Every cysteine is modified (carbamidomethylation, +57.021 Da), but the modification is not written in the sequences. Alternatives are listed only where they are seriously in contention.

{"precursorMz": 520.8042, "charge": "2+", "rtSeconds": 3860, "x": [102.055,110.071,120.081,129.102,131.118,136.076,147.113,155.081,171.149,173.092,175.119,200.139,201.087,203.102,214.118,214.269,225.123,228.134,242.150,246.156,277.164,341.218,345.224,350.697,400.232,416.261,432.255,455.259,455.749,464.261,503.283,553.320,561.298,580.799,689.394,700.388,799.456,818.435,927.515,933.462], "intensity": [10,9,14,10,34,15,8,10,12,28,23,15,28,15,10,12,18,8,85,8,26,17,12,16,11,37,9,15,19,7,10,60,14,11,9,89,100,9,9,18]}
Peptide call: LQVFHAVAR
Estimated confidence: very high, 99%
Modified residues: none | Theoretical neutral mass: 1039.5927 Da | Precursor mass error: +1.1 ppm | Matched intensity: 67% | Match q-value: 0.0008
What each peak is:
y7+	799.46
y6+	700.39
b2+	242.15
y5+	553.32
y4+	416.26
y5++	277.16
y1+	175.12
y8-NH3++	455.75
b2-NH3+	225.12
b3+	341.22
y6++	350.70
internal QV-CO	200.14
immonium F	120.08
y3+	345.22
y7++	400.23
immonium H	110.07
y8+	927.52
internal QV	228.13
y2+	246.16
y8++	464.26

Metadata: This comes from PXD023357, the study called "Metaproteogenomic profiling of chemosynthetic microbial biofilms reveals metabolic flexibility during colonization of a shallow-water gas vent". Sample conditions: organism: microbial mat metagenome (Epsilon- and Gammaproteobacteria); material: filamentous microbial biofilm; setting: shallow-water marine gas vent, about 3 m depth; extract: total protein, Laemmli buffer and urea, in-gel trypsin digest; method: label-free nanoLC-MS/MS, C18, Q Exactive HF, data-dependent acquisition. For digestion, trypsin was used.